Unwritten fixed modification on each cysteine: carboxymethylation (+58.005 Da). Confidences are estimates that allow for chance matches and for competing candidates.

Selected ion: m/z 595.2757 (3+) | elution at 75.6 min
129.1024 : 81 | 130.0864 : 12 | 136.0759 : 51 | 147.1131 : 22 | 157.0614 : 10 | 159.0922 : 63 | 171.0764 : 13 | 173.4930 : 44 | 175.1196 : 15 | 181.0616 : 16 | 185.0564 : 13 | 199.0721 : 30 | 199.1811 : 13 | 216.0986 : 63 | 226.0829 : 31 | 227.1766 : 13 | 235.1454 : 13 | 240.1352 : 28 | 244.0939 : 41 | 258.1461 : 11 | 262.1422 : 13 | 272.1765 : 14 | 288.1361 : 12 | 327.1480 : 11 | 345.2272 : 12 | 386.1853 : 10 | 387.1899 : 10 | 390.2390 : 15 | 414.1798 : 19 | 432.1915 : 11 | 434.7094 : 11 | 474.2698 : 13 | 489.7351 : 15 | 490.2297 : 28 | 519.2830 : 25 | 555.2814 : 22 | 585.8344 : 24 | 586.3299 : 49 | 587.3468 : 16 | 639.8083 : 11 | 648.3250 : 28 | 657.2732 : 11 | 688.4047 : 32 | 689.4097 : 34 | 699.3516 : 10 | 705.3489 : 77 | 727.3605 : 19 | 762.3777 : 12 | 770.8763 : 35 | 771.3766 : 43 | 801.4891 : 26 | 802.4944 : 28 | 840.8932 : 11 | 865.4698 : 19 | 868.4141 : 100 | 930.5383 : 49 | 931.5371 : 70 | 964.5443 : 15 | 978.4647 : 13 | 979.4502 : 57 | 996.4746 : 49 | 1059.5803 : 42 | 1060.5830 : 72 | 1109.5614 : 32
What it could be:
1. NESGTWIQYGEEKDK (99%)
Mods: none; Chemical formula: C77H114N20O29; Calculated monoisotopic mass: 1782.8061 Da; Intensity explained: 58%; Cleavages seen: 11 of 14; Protein: Zinc finger CCCH-type antiviral protein 1 (ZC3HAV1, Q7Z2W4); Taxon: Homo sapiens; Residues the ladder does not order: N1-E2, G4-W6
Ion assignments: 129.1024: y1-H2O+; 130.0864: y1-NH3+; 136.0759: imm Y; 147.1131: y1+; 159.0922: imm W; 216.0986: a2+; 226.0829: b2-H2O+; 240.1352: int. EK-H2O; 244.0939: b2+; 258.1461: int. EK; 262.1422: y2+; 288.1361: int. TW; 387.1899: int. EEK; 390.2390: y3+; 432.1915: int. SGTW; 434.7094: y7++; 489.7351: y8-H2O++; 490.2297: y8-NH3++; 519.2830: y4+; 555.2814: y9++; 639.8083: y10-NH3++; 648.3250: y5+; 657.2732: b6-H2O+; 705.3489: y6+; 727.3605: y12++; 770.8763: y13++; 771.3766: y13++ 13C; 868.4141: y7+; 978.4647: y8-H2O+; 979.4502: y8-NH3+; 996.4746: y8+; 1109.5614: y9+

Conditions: organism=Homo sapiens. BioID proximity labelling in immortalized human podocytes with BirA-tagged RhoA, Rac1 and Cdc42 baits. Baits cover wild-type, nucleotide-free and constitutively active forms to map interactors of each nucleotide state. Doxycycline-induced BirA-Rho GTPase, 50 uM biotin 16 h, RIPA lysis, streptavidin pulldown, gel stacking band, trypsin digestion, nanoLC 3 h gradient, Orbitrap Fusion HCD, Mascot search. Recorded for this sample: material: immortalized podocytes, streptavidin pulldown; treatment: BioID bait Rac1; genotype: wild type. The digesting enzyme was trypsin. MS/MS acquired on Orbitrap Fusion.